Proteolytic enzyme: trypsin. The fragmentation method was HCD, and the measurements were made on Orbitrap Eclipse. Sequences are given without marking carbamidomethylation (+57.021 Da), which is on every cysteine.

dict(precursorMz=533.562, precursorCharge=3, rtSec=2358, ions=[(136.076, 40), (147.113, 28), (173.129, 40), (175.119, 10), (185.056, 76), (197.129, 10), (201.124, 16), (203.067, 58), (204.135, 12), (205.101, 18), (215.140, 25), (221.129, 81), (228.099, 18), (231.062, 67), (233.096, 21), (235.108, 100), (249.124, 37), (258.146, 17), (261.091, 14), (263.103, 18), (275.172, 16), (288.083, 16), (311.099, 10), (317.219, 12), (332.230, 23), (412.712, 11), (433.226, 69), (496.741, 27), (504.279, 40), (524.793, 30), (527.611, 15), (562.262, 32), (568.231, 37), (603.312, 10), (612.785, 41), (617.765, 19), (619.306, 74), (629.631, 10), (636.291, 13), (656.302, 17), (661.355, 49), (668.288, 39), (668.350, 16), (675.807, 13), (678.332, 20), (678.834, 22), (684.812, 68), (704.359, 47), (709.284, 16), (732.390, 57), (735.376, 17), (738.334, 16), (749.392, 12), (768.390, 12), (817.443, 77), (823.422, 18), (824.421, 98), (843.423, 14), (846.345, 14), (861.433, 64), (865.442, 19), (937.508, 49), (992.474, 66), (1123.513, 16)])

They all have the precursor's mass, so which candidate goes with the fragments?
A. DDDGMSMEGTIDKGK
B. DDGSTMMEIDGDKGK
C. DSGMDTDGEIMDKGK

Select B (DDGSTMMEIDGDKGK). Count of matched b and y ions: 5 for A, 16 for B and 6 for C.

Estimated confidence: 0.99
Interpreted peaks: y1 +K (147.113), y2 +G (204.135), y3 +K (332.230), y5 +GD (504.279), y6 +D (619.306), y7 +I (732.390), y8 +E (861.433), y9 +M (992.474), y9(2+) (496.741), y10 +M (1123.513), y10(2+) (562.262), y11(2+) +T (612.785), y12(2+) +S (656.302), y13(2+) +G (684.812), b2 +DD (231.062), b3 +G (288.083), y8-H2O (843.423), y13-H2O(2+) (675.807), a2 (203.067)